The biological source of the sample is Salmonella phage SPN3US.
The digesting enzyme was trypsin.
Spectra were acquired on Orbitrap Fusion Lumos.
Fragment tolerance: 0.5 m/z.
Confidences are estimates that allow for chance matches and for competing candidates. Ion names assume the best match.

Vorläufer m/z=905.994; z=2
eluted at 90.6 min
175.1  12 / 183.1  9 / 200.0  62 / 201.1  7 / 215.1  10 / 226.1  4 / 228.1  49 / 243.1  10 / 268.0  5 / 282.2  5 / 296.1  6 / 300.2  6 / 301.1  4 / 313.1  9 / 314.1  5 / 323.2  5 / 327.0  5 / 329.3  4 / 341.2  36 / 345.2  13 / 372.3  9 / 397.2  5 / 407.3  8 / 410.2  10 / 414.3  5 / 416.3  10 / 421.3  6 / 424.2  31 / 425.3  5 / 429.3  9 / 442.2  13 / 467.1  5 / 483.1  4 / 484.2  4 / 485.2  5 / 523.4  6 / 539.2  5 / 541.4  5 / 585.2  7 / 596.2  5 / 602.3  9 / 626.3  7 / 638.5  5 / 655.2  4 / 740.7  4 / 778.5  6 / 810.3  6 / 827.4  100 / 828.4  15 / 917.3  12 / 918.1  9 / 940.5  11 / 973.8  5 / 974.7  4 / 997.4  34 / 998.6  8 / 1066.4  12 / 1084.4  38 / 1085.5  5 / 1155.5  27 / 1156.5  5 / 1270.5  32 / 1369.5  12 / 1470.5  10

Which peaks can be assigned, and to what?
y1+: 175.1
a2+: 200.0
b2+: 228.1
a3+: 313.1
b3-H2O+: 323.2
y3-H2O+: 327.0
b3+: 341.2
y3+: 345.2
a4+: 414.3
y4+: 416.3
b4-H2O+: 424.2
b4+: 442.2
b5-H2O+: 523.4
b5+: 541.4
y5-NH3+: 585.2
y5+: 602.3
b6-H2O+: 638.5
y7-NH3+: 810.3
y7+: 827.4
y7+ iso1: 828.4
y8+: 940.5
y9+: 997.4
y10-H2O+: 1066.4
y10+: 1084.4
y10+ iso1: 1085.5
y11+: 1155.5
y11+ iso1: 1156.5
y12+: 1270.5
y13+: 1369.5
y14+: 1470.5

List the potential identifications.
{"NLLTVDASGLPQWAGLR": "confident"}

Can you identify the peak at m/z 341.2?
Identity of m/z 341.2: b3+ - the first 3 residues (NLL), charge 1+.

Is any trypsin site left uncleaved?
Count: 0.

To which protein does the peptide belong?
Virion structural protein (SPN3US_0144, G5DEN7), residues 200 to 216.